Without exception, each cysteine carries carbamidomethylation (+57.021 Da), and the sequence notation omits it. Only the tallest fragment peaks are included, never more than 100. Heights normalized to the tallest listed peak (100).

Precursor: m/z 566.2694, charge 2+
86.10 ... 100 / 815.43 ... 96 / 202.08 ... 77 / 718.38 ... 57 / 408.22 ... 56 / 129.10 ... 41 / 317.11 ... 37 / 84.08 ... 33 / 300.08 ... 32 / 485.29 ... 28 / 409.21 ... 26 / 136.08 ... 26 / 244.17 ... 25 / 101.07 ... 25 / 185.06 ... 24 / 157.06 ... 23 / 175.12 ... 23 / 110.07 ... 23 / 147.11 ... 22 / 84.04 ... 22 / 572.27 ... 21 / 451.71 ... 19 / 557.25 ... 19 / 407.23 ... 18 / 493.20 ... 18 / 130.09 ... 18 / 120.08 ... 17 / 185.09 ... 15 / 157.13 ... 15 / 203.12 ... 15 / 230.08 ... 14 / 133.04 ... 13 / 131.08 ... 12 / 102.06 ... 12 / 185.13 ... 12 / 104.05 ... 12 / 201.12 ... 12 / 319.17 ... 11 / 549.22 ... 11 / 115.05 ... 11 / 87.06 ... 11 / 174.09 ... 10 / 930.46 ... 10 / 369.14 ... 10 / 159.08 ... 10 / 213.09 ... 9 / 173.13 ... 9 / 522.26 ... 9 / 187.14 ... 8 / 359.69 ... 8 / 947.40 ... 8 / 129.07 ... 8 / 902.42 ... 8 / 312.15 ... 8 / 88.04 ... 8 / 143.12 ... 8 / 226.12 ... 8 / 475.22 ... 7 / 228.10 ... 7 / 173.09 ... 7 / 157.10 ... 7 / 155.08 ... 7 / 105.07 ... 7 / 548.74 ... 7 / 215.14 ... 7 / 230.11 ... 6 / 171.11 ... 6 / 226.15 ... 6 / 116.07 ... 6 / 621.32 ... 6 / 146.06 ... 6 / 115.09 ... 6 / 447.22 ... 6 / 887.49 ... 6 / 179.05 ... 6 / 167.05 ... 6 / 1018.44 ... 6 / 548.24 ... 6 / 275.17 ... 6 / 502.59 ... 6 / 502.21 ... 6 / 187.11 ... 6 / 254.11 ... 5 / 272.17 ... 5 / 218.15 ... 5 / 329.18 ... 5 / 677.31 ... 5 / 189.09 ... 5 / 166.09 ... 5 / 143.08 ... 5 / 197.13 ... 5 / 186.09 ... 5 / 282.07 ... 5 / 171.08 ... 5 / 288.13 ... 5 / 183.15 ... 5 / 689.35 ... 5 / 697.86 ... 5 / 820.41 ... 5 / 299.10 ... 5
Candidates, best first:
#1 SNDPPVDYPK (99%)
Calculated monoisotopic mass: 1130.5244 Da | Precursor error: -0.1 ppm | Matched intensity: 48% | Cleavages seen: 8 of 9 | From protein: Ankyrin repeat protein 1 (GL50803_0032778, A8BXE6)
Peak labels:
84.08,imm. K-NH3
87.06,imm. N
88.04,imm. D
129.10,y1-H2O
130.09,y1-NH3
136.08,imm. Y
147.11,y1
174.09,a2
185.06,b2-NH3
202.08,b2
226.15,y2-H2O
244.17,y2
299.10,b3-H2O
300.08,b3-NH3
312.15,internal PVD
317.11,b3
359.69,y6^2+
407.23,y3
408.22,y7^2+
409.21,internal DPPV
493.20,b5-H2O
522.26,y4
572.27,internal PPVDY
621.32,y5
718.38,y6
815.43,y7
930.46,y8

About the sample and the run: Material from Giardia lamblia ATCC 50803 was analysed. Experimental condition: material: trophozoite cells; medium: TYI-S-33; strain: WB-C6; genotype: parental, metronidazole sensitive. Cleaved with trypsin. Instrument = Q Exactive Plus; fragmentation = HCD.